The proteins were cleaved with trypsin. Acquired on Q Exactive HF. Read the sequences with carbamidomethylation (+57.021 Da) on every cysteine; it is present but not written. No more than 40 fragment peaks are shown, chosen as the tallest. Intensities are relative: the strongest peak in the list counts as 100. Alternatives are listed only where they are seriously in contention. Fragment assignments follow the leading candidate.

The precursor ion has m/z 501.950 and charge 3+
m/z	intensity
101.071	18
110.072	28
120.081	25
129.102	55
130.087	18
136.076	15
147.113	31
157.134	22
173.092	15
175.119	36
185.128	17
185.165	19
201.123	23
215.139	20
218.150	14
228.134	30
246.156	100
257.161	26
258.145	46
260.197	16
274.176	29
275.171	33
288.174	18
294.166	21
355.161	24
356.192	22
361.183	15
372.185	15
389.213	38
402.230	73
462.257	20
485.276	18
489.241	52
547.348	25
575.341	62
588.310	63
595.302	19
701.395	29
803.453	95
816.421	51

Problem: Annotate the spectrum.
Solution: {"175.119": "y1", "246.156": "y2", "361.183": "y3", "489.241": "y4", "588.310": "y5", "701.395": "y6", "816.421": "y7", "294.166": "b2", "462.257": "b4", "575.341": "b5", "288.174": "b5++", "803.453": "b7", "402.230": "b7++", "547.348": "a5", "157.134": "internal AL-CO", "185.128": "internal AL", "228.134": "internal VQ", "101.071": "imm. Q", "110.072": "imm. H"}

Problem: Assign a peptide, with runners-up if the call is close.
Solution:
1. HRPALIDIVQDAR, 0.99